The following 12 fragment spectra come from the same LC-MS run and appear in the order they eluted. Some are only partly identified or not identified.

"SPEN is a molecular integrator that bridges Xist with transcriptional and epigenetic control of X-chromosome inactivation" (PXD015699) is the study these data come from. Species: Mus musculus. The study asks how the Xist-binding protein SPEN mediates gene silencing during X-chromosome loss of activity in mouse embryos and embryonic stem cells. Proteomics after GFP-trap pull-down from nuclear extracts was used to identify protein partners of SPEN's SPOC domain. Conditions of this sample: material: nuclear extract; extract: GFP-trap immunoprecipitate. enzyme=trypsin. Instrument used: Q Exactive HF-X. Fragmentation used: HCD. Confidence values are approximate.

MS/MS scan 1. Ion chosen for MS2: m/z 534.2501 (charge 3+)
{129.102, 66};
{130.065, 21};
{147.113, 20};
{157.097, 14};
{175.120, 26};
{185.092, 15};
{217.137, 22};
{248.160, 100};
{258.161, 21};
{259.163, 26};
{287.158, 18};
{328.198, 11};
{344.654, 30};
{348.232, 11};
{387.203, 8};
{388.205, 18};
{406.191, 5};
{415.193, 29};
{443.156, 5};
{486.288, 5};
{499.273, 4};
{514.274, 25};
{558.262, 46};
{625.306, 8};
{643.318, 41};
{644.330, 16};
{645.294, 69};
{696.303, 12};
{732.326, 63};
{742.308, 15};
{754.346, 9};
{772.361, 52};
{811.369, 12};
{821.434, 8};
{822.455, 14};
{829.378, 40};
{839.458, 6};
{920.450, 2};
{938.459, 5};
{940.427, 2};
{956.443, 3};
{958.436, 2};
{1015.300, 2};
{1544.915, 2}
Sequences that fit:
- KGAAWEEPSSGN[Ammonia-loss]GTAR: 0.55
What each peak is: PS-CO internal 157.10, y1 175.12, PS internal 185.09, b4 328.20, y9-H2O++ 406.19, y9++ 415.19, b5 514.27, y6 558.26, b6-H2O 625.31, b6 643.32, y7 645.29, y8 732.33, b7-H2O 754.35, b7 772.36, y9-H2O 811.37, y9 829.38, b9 956.44

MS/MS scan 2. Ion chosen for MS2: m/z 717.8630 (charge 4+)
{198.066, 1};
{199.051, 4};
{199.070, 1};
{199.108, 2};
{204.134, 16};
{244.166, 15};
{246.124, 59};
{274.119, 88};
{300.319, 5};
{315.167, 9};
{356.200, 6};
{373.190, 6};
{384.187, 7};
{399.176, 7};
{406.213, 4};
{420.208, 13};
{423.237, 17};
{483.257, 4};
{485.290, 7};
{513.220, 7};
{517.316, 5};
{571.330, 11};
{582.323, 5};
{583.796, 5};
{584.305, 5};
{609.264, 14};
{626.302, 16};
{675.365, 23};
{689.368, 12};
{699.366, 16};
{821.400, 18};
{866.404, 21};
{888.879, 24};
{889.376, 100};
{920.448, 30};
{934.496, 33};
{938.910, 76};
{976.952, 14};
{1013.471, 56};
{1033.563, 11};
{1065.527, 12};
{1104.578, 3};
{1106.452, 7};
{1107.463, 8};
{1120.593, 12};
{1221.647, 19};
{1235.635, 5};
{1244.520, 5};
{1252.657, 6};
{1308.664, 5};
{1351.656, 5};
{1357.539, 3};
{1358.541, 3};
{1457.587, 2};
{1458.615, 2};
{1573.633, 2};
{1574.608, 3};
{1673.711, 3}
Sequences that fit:
- FNHNLLPSETVHKPELSSKTPTS[Phospho]PK: 0.65
What each peak is: y2 244.17, b3 399.18, b4 513.22, y5 609.26, b5 626.30, y19++ 1065.53, y22++ 1235.64, y12 1351.66

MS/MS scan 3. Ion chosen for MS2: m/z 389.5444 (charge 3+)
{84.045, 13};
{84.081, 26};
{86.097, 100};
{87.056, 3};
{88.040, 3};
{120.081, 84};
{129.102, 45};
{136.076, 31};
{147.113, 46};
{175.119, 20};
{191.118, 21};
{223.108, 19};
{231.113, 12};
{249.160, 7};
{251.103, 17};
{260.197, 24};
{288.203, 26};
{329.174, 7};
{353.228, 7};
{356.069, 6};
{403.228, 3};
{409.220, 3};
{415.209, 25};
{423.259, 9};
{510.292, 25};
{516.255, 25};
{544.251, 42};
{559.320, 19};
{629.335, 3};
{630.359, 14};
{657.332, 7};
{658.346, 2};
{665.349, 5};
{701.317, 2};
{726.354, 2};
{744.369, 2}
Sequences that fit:
- [Glu->pyro-Glu]-EFREISYLK: 0.60
What each peak is: a1 84.05, immonium K-NH3 84.08, immonium L/I 86.10, immonium F 120.08, y1-H2O 129.10, immonium Y 136.08, y1 147.11, SY-CO internal 223.11, a2 231.11, SY internal 251.10, y2 260.20, b5++ 329.17, b3 415.21, y3 423.26, y4 510.29, a4 516.26, b4 544.25, b5 657.33, b6-H2O 726.35, b6 744.37

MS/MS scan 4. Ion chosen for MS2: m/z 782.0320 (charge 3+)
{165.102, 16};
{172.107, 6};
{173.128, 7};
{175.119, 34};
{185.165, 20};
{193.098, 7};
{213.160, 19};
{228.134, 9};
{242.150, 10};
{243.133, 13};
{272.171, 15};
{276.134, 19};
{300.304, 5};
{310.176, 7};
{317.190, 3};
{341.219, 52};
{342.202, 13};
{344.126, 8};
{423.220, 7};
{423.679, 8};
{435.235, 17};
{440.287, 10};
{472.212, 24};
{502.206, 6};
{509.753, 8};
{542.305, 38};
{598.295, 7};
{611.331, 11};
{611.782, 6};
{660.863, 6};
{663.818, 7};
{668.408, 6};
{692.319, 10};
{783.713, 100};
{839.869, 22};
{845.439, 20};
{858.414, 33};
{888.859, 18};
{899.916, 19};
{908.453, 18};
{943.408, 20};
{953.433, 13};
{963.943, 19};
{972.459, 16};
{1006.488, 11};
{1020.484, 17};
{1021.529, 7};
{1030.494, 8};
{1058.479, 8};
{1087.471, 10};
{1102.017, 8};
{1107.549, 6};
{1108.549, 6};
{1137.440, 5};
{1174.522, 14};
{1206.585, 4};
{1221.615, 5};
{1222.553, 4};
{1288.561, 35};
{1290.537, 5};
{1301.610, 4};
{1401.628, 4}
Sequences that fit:
- VLQVKPMDMEETPHS[Phospho]PQAAR: 0.99
What each peak is: y1 175.12, a2 185.17, b2 213.16, y3 317.19, b3 341.22, PMD internal 344.13, y8-H3PO4++ 423.22, b4 440.29, y8++ 472.21, y5 542.31, y6-H3PO4 611.33, y15-H3PO4++ 839.87, y8-H3PO4 845.44, y15++ 888.86, y8 943.41

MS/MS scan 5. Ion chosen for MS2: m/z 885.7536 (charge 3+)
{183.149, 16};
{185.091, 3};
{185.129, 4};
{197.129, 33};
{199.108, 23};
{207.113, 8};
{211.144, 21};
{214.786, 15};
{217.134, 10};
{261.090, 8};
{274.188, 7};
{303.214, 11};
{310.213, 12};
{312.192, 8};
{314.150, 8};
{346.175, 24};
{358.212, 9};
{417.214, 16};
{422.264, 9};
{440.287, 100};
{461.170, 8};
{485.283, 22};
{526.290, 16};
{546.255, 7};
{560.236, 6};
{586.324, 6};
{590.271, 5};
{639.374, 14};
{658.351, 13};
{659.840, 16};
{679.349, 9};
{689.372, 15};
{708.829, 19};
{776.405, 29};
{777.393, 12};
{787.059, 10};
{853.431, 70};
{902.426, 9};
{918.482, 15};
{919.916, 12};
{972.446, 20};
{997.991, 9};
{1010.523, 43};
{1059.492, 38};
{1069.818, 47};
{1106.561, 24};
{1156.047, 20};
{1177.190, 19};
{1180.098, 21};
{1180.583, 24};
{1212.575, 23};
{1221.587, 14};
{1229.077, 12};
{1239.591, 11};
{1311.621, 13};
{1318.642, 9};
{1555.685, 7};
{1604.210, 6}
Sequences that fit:
- TPFAEDQLHTVPERSPENS[Phospho]PPVK: 0.65
- TPFAEDQLHTVPERS[Phospho]PENSPPVK: 0.20
Too few site-determining ions to place the modification firmly.
What each peak is (best match): b2 199.11, b3 346.18, b4 417.21, y4 440.29, b5 546.26, PFAED internal 560.24, y12-H3PO4++ 659.84, y12++ 708.83, b8 902.43, y17++ 997.99, b19-H3PO4++ 1059.49, y20-H3PO4++ 1106.56, y21-H3PO4++ 1180.10, b11-H2O 1221.59, y21++ 1229.08, b11 1239.59, b12-H2O 1318.64

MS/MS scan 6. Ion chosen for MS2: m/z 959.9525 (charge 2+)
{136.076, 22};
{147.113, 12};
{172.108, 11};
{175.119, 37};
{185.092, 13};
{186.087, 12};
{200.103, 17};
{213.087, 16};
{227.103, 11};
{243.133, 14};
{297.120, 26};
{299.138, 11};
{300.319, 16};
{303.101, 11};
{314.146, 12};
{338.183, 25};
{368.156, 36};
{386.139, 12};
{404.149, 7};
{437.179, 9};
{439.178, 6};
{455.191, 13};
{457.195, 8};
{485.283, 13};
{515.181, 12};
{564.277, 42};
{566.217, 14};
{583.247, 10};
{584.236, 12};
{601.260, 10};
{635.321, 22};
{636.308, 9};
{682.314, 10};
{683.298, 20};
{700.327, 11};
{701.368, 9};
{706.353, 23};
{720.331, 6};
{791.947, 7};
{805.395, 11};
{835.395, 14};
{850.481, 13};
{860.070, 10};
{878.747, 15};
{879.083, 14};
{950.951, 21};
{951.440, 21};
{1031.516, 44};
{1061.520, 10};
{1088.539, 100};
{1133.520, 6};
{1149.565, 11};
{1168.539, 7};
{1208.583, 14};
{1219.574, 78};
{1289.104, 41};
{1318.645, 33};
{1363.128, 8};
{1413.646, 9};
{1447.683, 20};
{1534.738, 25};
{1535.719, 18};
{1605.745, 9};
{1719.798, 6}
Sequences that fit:
- QANASEVMGPVEAAPEYR: 0.75
What each peak is: immonium Y 136.08, a2 172.11, y1 175.12, AN internal 186.09, b2 200.10, PE internal 227.10, b3-NH3 297.12, b3 314.15, y2 338.18, b4-NH3 368.16, b5-NH3 455.19, y4 564.28, b6-H2O 583.25, b6-NH3 584.24, b6 601.26, y5 635.32, b7-H2O 682.31, b7-NH3 683.30, b7 700.33, y6 706.35, y7 835.40, precursor-H2O++ 950.95, precursor-NH3++ 951.44, y9 1031.52, y10 1088.54, y11 1219.57, y12 1318.65, y13 1447.68, y15 1605.75, y16 1719.80

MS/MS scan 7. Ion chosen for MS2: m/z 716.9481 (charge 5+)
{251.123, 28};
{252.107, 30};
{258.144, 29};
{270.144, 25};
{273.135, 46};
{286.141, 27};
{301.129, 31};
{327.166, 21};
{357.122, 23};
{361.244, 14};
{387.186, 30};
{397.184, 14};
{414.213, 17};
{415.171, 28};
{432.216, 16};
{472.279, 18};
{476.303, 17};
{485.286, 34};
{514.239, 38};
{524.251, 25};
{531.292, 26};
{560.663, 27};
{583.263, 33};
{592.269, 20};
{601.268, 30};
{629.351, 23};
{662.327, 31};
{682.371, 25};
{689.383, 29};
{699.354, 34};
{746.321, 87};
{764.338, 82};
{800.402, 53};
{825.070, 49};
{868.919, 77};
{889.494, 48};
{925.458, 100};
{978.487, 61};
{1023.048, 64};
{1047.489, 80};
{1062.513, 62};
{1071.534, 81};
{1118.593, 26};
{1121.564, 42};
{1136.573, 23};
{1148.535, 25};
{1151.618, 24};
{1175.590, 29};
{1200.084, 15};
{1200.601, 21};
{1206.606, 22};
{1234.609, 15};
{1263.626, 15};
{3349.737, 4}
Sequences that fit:
- NHYVSYMSSLSAVSVTEDQLHKRS[Phospho]PPPETIK: 0.75
- NHYVSYMSSLSAVSVT[Phospho]EDQLHKRSPPPETIK: 0.10
Too few site-determining ions to place the modification firmly.
What each peak is (best match): b2 252.11, SAV internal 258.14, y3 361.24, b3 415.17, y4-H2O 472.28, b4 514.24, b5-H2O 583.26, b5 601.27, b6-H2O 746.32, b6 764.34, y21+++ 800.40, y16++ 978.49, y18-H2O++ 1062.51, y18++ 1071.53, y21++ 1200.08

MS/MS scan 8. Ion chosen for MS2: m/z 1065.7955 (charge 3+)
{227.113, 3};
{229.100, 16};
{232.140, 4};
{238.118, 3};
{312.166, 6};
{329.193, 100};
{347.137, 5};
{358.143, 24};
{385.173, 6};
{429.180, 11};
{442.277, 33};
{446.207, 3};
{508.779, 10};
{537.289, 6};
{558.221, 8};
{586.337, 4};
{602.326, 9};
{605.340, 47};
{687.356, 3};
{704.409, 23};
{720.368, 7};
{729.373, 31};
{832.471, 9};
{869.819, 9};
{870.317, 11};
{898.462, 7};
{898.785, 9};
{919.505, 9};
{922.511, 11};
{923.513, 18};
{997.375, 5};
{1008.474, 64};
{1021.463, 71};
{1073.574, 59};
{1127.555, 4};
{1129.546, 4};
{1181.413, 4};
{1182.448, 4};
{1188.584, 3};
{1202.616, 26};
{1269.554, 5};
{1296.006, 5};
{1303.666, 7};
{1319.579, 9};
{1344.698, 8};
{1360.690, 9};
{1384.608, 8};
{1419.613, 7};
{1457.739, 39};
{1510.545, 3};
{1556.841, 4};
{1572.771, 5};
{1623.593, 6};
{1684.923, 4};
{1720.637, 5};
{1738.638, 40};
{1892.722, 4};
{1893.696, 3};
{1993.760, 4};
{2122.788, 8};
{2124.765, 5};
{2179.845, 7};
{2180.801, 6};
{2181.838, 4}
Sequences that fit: no peptide assigned

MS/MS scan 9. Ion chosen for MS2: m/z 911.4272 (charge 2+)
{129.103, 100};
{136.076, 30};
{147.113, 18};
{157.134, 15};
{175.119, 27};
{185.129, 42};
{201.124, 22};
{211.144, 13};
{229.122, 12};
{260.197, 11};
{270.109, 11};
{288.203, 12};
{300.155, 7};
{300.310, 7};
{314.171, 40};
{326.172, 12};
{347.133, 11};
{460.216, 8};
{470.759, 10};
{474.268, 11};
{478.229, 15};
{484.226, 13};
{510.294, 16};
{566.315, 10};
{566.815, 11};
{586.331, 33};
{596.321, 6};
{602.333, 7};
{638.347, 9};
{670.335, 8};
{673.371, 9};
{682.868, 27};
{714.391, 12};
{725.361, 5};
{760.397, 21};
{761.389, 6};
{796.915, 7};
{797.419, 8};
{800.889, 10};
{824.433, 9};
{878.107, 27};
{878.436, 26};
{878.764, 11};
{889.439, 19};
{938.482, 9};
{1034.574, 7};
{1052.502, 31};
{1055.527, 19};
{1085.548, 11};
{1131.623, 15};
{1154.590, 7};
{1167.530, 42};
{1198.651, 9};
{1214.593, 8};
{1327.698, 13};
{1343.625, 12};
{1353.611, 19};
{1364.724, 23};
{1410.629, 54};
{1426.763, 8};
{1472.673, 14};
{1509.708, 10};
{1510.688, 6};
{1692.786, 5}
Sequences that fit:
- GYKEEEFNWQSYLK as its M+1 isotope: 0.99
What each peak is: y1-H2O 129.10, immonium Y 136.08, y1 147.11, y2 260.20, b4-H2O 460.22, b4 478.23, y4 510.29, y5 638.35, y12++ 800.89, y6 824.43, y7 938.48, y8 1085.55, y9 1214.59, y10 1343.63, y11 1472.67

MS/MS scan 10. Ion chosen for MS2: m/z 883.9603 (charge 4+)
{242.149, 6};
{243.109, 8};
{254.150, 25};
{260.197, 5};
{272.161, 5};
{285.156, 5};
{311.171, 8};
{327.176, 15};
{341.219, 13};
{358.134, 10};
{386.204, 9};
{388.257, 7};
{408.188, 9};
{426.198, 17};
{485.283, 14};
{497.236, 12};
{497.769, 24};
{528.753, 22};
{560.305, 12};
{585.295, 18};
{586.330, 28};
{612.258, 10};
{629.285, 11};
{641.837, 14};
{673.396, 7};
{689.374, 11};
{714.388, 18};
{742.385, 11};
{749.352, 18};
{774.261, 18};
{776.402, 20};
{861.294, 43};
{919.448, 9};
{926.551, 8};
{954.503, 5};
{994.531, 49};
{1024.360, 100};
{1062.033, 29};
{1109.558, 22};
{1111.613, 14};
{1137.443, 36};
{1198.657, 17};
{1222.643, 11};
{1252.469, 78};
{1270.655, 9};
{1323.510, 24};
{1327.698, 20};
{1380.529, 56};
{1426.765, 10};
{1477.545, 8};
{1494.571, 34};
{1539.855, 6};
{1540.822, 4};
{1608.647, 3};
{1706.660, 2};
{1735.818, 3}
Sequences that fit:
- RTS[Phospho]PQVLGHILKPGTTESGALSLDPSHIGDLQK: 0.80
- RT[Phospho]SPQVLGHILKPGTTESGALSLDPSHIGDLQK: 0.05
Too few site-determining ions to place the modification firmly.
What each peak is (best match): GAL internal 242.15, ALS-H2O internal 254.15, ALS internal 272.16, b3-H3PO4 327.18, QVL internal 341.22, y3 388.26, y9++ 497.77, b9++ 528.75, y5 560.31, b10++ 585.30, b11++ 641.84, b8 919.45, y9 994.53, y21++ 1062.03, y10 1109.56, y11 1222.64, y26-NH3++ 1327.70

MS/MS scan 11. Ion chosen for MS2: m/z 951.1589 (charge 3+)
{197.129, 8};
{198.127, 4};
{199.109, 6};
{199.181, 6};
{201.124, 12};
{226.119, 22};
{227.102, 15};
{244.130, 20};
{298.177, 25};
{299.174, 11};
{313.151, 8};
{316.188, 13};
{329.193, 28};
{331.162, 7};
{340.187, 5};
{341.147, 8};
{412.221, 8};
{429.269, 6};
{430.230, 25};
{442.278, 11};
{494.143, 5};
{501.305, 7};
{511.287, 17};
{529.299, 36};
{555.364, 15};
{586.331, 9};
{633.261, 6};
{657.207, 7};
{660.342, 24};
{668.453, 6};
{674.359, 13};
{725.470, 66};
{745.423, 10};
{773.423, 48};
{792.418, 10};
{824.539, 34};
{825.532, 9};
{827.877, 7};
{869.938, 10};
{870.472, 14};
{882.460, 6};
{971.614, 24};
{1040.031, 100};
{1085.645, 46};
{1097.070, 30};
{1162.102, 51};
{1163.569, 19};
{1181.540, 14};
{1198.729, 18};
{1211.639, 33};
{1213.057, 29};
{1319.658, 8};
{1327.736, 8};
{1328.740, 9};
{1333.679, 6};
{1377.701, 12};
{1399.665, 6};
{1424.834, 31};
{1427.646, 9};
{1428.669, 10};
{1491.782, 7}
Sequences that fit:
- VSDKVMIPQDEYPEINFVGLLIGPR with a sodium ion in place of a proton (+21.982 Da) (unlocalised): 0.90
What each peak is: PE-CO internal 199.11, PQ internal 226.12, PE internal 227.10, DK internal 244.13, SDK-H2O internal 313.15, y3 329.19, SDK internal 331.16, PEI internal 340.19, b4-H2O 412.22, b4 430.23, y4 442.28, a5 501.31, b5-H2O 511.29, b5 529.30, y5 555.36, b6 660.34, y6 668.45, y7 725.47, b7 773.42, y8 824.54, b8 870.47, y9 971.61, y18++ 1040.03, y10 1085.65, y20++ 1162.10, y11 1198.73, y21++ 1211.64, a12 1399.67, y13 1424.83, b12 1427.65

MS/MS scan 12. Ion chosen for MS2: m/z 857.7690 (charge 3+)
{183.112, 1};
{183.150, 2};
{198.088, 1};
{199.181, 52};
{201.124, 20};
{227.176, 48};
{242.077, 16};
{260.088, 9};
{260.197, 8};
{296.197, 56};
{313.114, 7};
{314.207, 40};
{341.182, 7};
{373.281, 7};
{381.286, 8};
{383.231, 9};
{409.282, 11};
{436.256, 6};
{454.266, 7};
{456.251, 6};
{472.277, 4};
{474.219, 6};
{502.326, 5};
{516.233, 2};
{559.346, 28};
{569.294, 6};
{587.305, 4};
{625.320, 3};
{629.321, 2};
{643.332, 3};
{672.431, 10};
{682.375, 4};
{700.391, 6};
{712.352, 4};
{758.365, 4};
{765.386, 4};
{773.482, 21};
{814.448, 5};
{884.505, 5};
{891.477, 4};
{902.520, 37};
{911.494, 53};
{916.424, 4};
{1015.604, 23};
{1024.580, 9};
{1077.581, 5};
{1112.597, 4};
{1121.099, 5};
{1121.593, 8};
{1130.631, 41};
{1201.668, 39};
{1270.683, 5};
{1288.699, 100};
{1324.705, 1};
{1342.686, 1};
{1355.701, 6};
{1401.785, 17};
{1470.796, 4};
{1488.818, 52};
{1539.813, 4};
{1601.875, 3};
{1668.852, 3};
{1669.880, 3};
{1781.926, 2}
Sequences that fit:
- DGSASGTTLLEALDCILPPTRPTDK: 0.90
What each peak is: b3-H2O 242.08, b3 260.09, b4-H2O 313.11, y8++ 456.25, y7 814.45, y16++ 891.48, y8 911.49, y9 1024.58, y20++ 1077.58, y21++ 1121.10, y21++ iso1 1121.59, y12 1355.70, y14 1539.81, y15 1668.85, y16 1781.93